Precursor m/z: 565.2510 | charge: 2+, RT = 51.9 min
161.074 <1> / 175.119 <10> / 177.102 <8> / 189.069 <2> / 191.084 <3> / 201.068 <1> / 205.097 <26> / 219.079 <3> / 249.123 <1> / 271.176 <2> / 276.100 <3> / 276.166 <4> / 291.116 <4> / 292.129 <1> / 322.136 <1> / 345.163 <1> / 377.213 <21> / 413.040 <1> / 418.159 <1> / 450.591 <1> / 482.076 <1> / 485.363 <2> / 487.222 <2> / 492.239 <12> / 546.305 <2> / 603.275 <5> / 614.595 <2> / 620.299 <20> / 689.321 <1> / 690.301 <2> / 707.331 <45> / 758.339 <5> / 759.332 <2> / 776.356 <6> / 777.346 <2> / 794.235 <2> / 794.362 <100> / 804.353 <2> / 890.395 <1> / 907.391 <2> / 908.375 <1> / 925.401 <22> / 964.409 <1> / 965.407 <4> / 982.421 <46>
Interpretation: FGMSSQDTTR
Conf.: secure
Alternatives: nothing close
PTMs: none; Formula: C45H72N14O18S; Monoisotopic mass: 1128.4870 Da; Precursor mass error: +0.4 ppm; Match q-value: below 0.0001; From protein: Purine-binding chemotaxis protein CheW (cheW, Q6MHR9); Residues: 69-78; Taxon: Bdellovibrio bacteriovorus; Observed mass: 1128.487 Da
Annotation:
- 161.074: int GM-CO
- 175.119: y1
- 177.102: a2
- 189.069: int GM
- 191.084: int MS-CO
- 201.068: int MS-H2O
- 205.097: b2
- 219.079: int MS
- 276.100: int GMS
- 276.166: y2
- 345.163: y6-H2O²⁺
- 377.213: y3
- 418.159: int SSQD
- 492.239: y4
- 603.275: y5-NH3
- 620.299: y5
- 689.321: y6-H2O
- 690.301: y6-NH3
- 707.331: y6
- 776.356: y7-H2O
- 794.362: y7
- 907.391: y8-H2O
- 908.375: y8-NH3
- 925.401: y8
- 964.409: y9-H2O
- 982.421: y9

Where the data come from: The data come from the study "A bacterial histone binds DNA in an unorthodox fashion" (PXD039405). Protease: trypsin. Which fragmentation method? HCD.